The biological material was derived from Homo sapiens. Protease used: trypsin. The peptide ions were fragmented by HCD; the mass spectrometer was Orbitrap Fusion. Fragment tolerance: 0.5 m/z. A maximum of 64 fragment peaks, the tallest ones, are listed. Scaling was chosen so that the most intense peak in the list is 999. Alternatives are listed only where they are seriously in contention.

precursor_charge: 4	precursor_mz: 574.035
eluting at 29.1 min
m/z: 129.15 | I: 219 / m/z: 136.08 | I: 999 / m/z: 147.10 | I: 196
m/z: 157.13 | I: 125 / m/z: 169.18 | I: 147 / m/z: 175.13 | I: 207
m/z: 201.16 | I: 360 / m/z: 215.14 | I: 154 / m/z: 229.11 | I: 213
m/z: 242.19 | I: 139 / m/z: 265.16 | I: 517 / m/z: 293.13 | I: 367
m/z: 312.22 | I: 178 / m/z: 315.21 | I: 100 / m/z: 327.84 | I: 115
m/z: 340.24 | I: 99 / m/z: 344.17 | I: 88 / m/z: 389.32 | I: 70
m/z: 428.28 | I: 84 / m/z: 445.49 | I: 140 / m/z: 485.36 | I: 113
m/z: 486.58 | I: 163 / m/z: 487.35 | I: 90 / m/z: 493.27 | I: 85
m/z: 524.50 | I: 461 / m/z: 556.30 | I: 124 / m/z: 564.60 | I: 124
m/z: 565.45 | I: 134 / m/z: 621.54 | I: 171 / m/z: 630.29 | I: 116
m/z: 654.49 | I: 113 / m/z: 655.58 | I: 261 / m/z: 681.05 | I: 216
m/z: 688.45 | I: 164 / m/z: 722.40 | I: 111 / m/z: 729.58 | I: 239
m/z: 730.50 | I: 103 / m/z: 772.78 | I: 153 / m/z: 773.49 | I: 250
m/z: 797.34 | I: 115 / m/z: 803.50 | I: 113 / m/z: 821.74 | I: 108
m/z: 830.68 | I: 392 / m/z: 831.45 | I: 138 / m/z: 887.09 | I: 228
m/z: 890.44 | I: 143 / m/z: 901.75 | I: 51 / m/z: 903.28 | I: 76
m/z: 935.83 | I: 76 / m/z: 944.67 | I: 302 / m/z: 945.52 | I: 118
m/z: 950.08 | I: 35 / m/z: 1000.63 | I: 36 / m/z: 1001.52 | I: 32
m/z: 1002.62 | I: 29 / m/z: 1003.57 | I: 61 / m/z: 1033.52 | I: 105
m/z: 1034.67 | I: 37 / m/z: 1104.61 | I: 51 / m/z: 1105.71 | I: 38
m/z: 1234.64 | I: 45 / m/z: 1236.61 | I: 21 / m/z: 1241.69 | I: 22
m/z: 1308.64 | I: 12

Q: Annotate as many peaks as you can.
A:
- Y immonium, 136.08
- a2, 265.16
- y14^2, 830.68
- b2, 293.13
- y16^2, 944.67
- y15^2, 887.09
- y1-H2O, 129.15
- y1, 147.10
- y10^2, 621.54
- y13^2, 772.78
- y5^2, 327.84
- y5, 654.49
- y12^2, 722.40
- y8, 1033.52
- a4, 493.27
- y9, 1104.61
- y9 isotope, 1105.71
- y8 isotope, 1034.67
- y10, 1241.69

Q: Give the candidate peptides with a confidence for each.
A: YEIDLDTSDHAHLEHITRK (confidence 0.99)

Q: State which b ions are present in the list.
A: b2.

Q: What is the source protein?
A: ATP-dependent 6-phosphofructokinase, muscle type (PFKM, P08237), residues 755 to 773.

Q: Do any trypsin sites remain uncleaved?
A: 1, after R18.

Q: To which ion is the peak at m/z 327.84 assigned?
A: That peak, m/z 327.84, is y5^2: the last 5 residues (HITRK), charge 2+.